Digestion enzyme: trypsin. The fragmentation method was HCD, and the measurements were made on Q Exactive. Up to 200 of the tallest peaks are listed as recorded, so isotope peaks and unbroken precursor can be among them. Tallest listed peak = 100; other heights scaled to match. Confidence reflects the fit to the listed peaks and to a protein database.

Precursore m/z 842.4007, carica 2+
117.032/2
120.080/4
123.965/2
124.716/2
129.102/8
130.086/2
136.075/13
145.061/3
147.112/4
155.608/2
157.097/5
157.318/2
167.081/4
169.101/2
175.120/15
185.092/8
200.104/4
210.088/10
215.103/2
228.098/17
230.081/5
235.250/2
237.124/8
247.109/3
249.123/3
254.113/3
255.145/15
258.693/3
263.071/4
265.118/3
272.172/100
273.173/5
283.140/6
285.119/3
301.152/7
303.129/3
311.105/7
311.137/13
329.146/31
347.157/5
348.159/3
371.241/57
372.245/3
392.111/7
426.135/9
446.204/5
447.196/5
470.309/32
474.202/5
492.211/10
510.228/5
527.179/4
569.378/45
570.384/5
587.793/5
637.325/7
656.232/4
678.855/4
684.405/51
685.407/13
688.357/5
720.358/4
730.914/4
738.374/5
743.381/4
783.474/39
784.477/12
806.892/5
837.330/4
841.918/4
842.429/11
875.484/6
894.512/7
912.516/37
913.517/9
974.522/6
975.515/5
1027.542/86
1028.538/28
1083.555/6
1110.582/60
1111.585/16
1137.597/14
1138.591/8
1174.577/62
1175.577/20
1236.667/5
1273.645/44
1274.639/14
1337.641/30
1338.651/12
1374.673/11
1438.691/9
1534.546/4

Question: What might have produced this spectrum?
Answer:
1. GSTTYM[Oxidation]DEVDVVVPR 99%

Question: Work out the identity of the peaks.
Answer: 175.120 = y1+ +R; 272.172 = y2+ +P; 371.241 = y3+ +V; 470.309 = y4+ +V; 569.378 = y5+ +V; 684.405 = y6+ +D; 783.474 = y7+ +V; 912.516 = y8+ +E; 1027.542 = y9+ +D; 1174.577 = y10+ +M[Oxidation]; 587.793 = y10++; 1337.641 = y11+ +Y; 1438.691 = y12+ +T; 145.061 = b2+ +GS; 347.157 = b4+ +TT; 255.145 = y2-NH3+; 894.512 = y8-H2O+; 1110.582 = y10-CH4SO+; 1273.645 = y11-CH4SO+; 228.098 = b3-H2O+; 329.146 = b4-H2O+; 492.211 = b5-H2O+; 837.330 = b8-CH4SO+; 215.103 = VD internal; 237.124 = TY-CO internal; 247.109 = TY-H2O internal; 263.071 = M[Oxidation]D internal; 265.118 = TY internal; 311.105 = YM[Oxidation] internal; 392.111 = M[Oxidation]DE internal; 426.135 = YM[Oxidation]D internal; 527.179 = TYM[Oxidation]D internal; 136.075 = imm Y; 273.173 = y2+ iso1; 372.245 = y3+ iso1; 570.384 = y5+ iso1; 685.407 = y6+ iso1; 784.477 = y7+ iso1; 913.517 = y8+ iso1; 1028.538 = y9+ iso1; 1111.585 = y10-CH4SO+ iso1; 1175.577 = y10+ iso1; 1274.639 = y11-CH4SO+ iso1; 1338.651 = y11+ iso1

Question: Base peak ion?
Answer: The ion y2+ accounts for m/z 272.172: the last 2 residues (PR), charge 1+.

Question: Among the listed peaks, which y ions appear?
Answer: y1, y2, y3, y4, y5, y6, y7, y8, y9, y10, y11 and y12.